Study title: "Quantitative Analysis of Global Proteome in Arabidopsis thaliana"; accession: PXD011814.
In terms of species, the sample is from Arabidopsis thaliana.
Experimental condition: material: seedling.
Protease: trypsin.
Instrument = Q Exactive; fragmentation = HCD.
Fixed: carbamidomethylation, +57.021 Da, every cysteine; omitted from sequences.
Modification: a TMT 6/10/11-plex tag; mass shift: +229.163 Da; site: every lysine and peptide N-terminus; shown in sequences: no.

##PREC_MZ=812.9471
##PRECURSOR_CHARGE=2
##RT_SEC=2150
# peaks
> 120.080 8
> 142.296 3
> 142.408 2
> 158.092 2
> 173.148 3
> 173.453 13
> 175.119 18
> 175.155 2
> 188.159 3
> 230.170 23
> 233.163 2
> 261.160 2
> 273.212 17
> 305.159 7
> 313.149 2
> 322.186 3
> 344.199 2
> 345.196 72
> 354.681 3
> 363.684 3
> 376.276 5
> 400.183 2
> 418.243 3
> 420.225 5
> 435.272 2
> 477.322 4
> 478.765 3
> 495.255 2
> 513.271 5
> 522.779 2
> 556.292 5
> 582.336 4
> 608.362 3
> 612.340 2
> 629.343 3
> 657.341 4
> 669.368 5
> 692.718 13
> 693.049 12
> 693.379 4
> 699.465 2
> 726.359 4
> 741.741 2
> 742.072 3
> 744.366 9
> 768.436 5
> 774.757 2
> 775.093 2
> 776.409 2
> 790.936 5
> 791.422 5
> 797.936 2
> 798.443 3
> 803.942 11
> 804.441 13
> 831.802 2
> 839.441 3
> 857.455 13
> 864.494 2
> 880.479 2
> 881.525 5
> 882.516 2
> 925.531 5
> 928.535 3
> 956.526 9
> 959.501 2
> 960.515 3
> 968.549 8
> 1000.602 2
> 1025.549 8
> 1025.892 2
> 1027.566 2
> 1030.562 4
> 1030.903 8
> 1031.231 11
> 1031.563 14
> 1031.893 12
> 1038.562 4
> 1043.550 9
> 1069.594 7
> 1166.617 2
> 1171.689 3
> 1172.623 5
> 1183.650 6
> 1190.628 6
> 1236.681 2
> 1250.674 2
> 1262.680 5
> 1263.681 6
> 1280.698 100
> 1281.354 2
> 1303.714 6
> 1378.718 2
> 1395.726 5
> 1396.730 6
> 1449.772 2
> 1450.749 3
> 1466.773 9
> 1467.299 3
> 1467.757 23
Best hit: DPNTSLVSFLFR
Estimated probability: 0.99
Modifications: only the fixed ones | Chemical formula: C72[13C]4H118N17[15N]O21 | Theoretical neutral mass: 1623.8823 Da | Explained intensity: 60% | Cleavages seen: 11 of 11 | Measured neutral mass: 1623.880 Da
Peak labels: 120.080 (immonium F), 158.092 (y1-17), 175.119 (y1), 230.170 (cleaved tag), 233.163 (FL-28 internal), 261.160 (FL internal), 305.159 (y2-17), 313.149 (PNT internal), 322.186 (y2), 345.196 (b1), 400.183 (PNTS internal), 418.243 (y3-17), 435.272 (y3), 556.292 (b3), 582.336 (y4), 629.343 (a4), 657.341 (b4), 669.368 (y5), 726.359 (b5-18), 744.366 (b5), 768.436 (y6), 803.942 (prec-18(2+)), 804.441 (prec-17(2+)), 839.441 (b6-18), 857.455 (b6), 864.494 (y7-17), 881.525 (y7), 956.526 (b7), 968.549 (y8), 1025.549 (b8-18), 1043.550 (b8), 1069.594 (y9), 1166.617 (y10-17), 1172.623 (b9-18), 1183.650 (y10), 1190.628 (b9), 1262.680 (y11-18), 1263.681 (y11-17), 1280.698 (y11), 1303.714 (b10), 1450.749 (b11)